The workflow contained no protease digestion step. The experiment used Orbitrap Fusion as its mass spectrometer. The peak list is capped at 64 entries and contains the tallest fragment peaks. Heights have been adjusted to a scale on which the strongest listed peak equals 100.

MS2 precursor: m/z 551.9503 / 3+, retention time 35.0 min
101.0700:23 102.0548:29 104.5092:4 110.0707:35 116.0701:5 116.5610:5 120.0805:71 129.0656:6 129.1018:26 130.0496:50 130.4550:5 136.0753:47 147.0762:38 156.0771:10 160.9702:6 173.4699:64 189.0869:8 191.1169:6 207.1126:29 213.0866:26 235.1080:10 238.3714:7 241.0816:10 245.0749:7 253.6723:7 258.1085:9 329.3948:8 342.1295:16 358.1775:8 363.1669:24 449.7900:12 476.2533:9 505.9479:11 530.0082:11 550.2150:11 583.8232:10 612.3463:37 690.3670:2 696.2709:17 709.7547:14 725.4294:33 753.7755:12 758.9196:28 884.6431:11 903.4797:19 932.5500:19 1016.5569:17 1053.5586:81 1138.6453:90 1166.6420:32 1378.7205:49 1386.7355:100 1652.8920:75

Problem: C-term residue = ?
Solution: The residue is glutamine (Q).

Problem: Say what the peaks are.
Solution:
- 147.0762: y1 +Q
- 235.1080: b2 +AY
- 363.1669: b3 +Q
- 476.2533: b4 +I
- 1053.5586: b9
- 1166.6420: b10 +I
- 583.8232: b10^2
- 1378.7205: b12 +PD
- 129.0656: y1-18
- 130.0496: y1-17
- 258.1085: y2-18
- 207.1126: a2
- 1138.6453: a10
- 342.1295: PDE internal
- 101.0700: Q immonium
- 102.0548: E immonium
- 110.0707: H immonium
- 136.0753: Y immonium

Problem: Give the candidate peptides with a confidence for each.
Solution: AYQIIHRNGIPDEQ (0.99)